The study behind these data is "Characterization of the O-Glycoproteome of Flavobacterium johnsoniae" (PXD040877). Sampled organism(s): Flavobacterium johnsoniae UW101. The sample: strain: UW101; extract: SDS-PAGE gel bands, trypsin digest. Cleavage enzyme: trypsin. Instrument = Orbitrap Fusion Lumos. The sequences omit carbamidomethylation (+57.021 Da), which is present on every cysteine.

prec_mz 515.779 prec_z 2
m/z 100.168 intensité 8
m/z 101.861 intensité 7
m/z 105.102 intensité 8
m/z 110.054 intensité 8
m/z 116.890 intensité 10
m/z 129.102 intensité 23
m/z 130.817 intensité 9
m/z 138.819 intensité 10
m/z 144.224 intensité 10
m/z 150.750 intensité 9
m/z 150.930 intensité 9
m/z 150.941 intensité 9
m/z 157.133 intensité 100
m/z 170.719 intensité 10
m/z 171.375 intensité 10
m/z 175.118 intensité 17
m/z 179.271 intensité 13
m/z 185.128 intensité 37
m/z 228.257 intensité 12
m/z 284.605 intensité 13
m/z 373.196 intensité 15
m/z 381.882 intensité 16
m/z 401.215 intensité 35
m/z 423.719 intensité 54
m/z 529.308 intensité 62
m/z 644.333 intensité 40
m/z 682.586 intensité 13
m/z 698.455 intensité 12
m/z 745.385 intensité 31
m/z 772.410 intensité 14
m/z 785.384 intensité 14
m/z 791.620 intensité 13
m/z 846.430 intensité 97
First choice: AITTDKPER
Probability: 99%
Other candidates: none
Modified residues: none
Molecular formula: C43H75N13O16
Calculated monoisotopic mass: 1029.5455 Da
Intensity explained: 65%
Bond coverage: 6 of 8
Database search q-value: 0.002
Protein: Large ribosomal subunit protein uL2 (rplB, A5FMZ7)
Cleavage: one end was not made by the enzyme
Residues the ladder does not order: A1-I2, P7-E8
Ion assignments: y(1) (175.118), y(3) (401.215), y(4) (529.308), y(5) (644.333), y(6) (745.385), y(6)^2+ (373.196), y(7) (846.430), y(7)^2+ (423.719), b(2) (185.128), a(2) (157.133)